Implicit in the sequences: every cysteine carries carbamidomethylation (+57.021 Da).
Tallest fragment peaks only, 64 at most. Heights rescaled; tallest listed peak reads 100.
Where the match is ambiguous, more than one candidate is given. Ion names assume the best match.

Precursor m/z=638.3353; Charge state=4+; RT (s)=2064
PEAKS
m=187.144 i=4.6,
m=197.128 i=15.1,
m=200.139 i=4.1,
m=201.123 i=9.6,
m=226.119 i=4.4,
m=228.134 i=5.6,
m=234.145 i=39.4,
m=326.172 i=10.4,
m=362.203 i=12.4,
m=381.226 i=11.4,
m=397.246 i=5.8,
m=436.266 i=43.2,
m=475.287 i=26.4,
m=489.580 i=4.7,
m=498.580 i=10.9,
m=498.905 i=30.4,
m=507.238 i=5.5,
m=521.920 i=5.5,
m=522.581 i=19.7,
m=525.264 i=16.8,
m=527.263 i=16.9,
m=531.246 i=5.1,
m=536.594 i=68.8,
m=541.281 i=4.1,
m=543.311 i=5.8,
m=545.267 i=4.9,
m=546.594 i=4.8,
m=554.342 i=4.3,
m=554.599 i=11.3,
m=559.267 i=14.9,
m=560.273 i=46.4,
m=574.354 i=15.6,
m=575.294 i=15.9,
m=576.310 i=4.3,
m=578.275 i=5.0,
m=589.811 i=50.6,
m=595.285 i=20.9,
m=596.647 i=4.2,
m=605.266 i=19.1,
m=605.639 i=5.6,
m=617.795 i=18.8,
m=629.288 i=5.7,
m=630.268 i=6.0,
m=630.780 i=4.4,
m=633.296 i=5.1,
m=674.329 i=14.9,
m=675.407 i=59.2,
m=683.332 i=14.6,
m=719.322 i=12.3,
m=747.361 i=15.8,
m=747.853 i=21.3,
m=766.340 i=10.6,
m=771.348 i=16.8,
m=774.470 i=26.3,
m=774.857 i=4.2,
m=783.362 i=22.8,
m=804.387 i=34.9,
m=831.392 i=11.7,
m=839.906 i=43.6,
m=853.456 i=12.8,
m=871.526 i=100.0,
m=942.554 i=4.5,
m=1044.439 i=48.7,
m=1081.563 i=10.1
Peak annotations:
234.15	y2 +SK
362.20	y3 +Q
475.29	y4 +I
574.35	y5 +V
675.41	y6 +T
774.47	y7 +V
871.53	y8 +P
436.27	y8²⁺
942.55	y9 +A
683.33	b12²⁺
747.36	b13²⁺ +Q
498.58	b13³⁺
804.39	b14²⁺ +N
536.59	b14³⁺
839.91	b15²⁺ +A
560.27	b15³⁺
674.33	b12-H2O²⁺
831.39	b15-NH3²⁺
197.13	int PV
201.12	int VT
226.12	int PQ
397.25	int PVTV
Top hit: IPQNPSPHTHQQQNAPVTVIQSK at M+1 [90%]
PTMs: none | Elemental formula: C110H177N35O35 | Monoisotopic mass: 2548.3146 Da | Matched intensity: 55% | Protein: AT-rich interactive domain-containing protein 2 (ARID2, Q68CP9) | Species: Homo sapiens

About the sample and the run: The biological source of the sample is Homo sapiens. Conditions of this sample: strain: U2OS; treatment: hydroxyurea; time: 24 h; extract: His10-SUMO-2 conjugate purification (denaturing). Proteolysis was carried out with trypsin. Fragmentation: HCD.